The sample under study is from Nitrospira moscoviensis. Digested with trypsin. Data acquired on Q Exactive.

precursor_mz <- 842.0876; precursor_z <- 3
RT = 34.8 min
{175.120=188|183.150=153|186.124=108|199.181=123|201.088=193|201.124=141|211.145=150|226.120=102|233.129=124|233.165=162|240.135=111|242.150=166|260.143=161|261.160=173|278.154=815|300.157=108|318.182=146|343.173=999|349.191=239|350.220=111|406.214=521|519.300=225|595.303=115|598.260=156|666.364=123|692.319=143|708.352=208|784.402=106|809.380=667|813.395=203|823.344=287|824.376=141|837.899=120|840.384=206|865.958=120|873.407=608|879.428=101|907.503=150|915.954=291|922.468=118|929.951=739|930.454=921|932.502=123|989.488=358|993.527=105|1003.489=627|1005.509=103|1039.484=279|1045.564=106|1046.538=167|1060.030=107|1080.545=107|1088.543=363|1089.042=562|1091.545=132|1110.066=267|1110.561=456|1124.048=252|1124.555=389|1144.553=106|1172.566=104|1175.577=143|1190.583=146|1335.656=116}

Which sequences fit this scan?
  RADYWMPLRPESDGALFLGAMK [0.99]

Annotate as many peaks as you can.
- 343.173: b3
- 930.454: b16(2+) isotope
- 278.154: y2
- 929.951: b16(2+)
- 809.380: b13(2+)
- 1003.489: b17(2+)
- 873.407: b15(2+)
- 1089.042: b19(2+) isotope
- 406.214: y4
- 1124.555: b20(2+) isotope
- 1088.543: b19(2+)
- 823.344: b6
- 1124.048: b20(2+)
- 349.191: y3
- 519.300: y5
- 708.352: b11(2+)
- 261.160: int(LF)
- 242.150: int(GAL)
- 233.165: int(LF-CO)
- 260.143: y2-H2O
- 183.150: int(PL-CO)
- 907.503: y9
- 211.145: int(PL)
- 318.182: int(FLG)
- 1175.577: y21-H2O(2+)
- 692.319: b5
- 1091.545: y19(2+)
- 666.364: y6
- 837.899: b14(2+)
- 1335.656: y13
- 595.303: b9(2+)
- 1060.030: b18(2+)
- 1172.566: b9-NH3
- 1005.509: y10-NH3

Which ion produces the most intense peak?
The identity of the m/z 343.173 peak is b3: the first 3 residues (RAD), charge 1+.

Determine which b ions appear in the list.
b3, b5, b6, b9, b11, b13, b14, b15, b16, b17, b18, b19 and b20.